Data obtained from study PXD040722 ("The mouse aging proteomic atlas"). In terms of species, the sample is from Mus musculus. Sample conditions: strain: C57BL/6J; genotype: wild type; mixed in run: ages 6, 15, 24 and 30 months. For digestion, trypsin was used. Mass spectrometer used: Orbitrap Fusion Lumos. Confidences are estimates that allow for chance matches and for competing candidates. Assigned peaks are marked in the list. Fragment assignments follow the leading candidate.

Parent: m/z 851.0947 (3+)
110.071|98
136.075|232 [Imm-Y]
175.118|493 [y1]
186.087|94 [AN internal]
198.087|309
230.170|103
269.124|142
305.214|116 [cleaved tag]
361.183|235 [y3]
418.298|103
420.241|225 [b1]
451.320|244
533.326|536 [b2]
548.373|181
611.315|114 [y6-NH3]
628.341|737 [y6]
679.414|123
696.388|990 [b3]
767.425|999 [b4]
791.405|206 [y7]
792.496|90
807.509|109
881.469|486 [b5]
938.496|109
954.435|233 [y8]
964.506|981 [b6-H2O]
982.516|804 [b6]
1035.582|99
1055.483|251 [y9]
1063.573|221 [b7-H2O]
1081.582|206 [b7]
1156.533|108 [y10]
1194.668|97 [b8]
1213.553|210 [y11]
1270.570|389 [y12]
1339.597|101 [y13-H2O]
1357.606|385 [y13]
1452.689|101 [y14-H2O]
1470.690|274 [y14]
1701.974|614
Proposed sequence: [TMTpro]-DLYANTVLSGGTTM[Dioxidation]YPGIADR (toss-up) or [TMTpro]-DLYANTVLSGGTTM[Dioxidation]YPGLADR (toss-up)